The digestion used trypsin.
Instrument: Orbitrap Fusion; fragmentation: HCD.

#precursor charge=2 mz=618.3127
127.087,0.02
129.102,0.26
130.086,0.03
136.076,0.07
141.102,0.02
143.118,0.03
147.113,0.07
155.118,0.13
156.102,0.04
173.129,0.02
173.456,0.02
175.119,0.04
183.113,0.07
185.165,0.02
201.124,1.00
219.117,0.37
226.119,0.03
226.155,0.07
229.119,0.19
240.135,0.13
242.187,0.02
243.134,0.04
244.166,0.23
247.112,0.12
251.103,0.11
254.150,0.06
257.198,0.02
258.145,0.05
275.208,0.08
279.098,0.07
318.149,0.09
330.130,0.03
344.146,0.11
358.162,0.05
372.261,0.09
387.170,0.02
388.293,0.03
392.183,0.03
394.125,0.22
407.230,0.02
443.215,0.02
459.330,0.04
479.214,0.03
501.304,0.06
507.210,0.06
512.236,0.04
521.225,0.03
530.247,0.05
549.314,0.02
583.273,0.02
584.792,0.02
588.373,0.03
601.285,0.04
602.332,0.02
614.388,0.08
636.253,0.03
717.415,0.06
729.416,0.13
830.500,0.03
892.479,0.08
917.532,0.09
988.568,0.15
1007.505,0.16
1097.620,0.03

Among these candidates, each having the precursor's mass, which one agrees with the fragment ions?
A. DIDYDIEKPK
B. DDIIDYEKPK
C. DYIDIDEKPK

(A)
Matched ions (b and y): 11 for A, 6 for B and 8 for C.

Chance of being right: 99%
What each peak is:
129.10	y1-H2O
130.09	y1-NH3
136.08	immonium Y
147.11	y1
201.12	a2
226.16	y2-H2O
229.12	b2
240.14	int. EK-H2O
243.13	int. IE
244.17	y2
251.10	int. DY-CO
258.15	int. EK
279.10	int. DY
344.15	b3
358.16	int. DIE
372.26	y3
392.18	int. IDY
394.13	int. DYD
479.21	a4
501.30	y4
507.21	b4
521.23	int. YDIE
614.39	y5
729.42	y6
892.48	y7
1007.51	y8
Probably co-isolated: M[+15.9949]VASIEEAIKK, 2+, precursor 617.84. Ions: b2 247.11, y2 275.21, b3 318.15, y3 388.29, y4 459.33, y5 588.37, y6 717.42, y7 830.50, y8 917.53, y9 988.57